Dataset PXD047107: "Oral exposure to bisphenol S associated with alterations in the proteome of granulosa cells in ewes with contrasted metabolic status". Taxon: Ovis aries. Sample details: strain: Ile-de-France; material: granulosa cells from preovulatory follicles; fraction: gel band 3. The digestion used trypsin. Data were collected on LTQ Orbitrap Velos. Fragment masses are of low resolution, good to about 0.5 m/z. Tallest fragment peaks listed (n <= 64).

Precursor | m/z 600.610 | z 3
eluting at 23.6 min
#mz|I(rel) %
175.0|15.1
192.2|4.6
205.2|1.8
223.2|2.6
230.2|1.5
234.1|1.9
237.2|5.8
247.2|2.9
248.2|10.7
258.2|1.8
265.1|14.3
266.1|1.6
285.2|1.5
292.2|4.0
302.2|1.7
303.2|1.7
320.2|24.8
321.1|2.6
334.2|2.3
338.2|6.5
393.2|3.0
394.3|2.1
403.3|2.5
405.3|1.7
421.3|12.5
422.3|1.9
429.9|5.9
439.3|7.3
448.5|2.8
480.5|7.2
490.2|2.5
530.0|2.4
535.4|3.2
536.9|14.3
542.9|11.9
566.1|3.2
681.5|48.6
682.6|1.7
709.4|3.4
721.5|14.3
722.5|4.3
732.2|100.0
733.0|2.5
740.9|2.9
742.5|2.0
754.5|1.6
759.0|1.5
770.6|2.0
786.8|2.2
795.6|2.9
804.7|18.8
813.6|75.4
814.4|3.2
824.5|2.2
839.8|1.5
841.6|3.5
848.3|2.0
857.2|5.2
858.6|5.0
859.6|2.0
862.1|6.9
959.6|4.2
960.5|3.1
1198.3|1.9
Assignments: 248.2 is y2 +TK | 448.5 is y4 +TV | 535.4 is y5 +S | 721.5 is y7 +EG | 858.6 is y8 +H | 429.9 is y8++ | 959.6 is y9 +T | 480.5 is y9++ | 530.0 is y10++ +V | 681.5 is y12++ +C(pam)E | 732.2 is y13++ +T | 813.6 is y14++ +Y | 542.9 is y14+++ | 857.2 is y15++ +S | 338.2 is b3 +SSY | 439.3 is b4 +T | 804.7 is y14-H2O++ | 536.9 is y14-H2O+++ | 320.2 is b3-H2O | 722.5 is y7 M+1 | 859.6 is y8 M+1 | 960.5 is y9 M+1
Interpretation: SSYTC(pam)EVTHEGSTVTK
P(correct): 75%
Other candidates: something else (prob. 25%)
Measured neutral mass: 1798.808 Da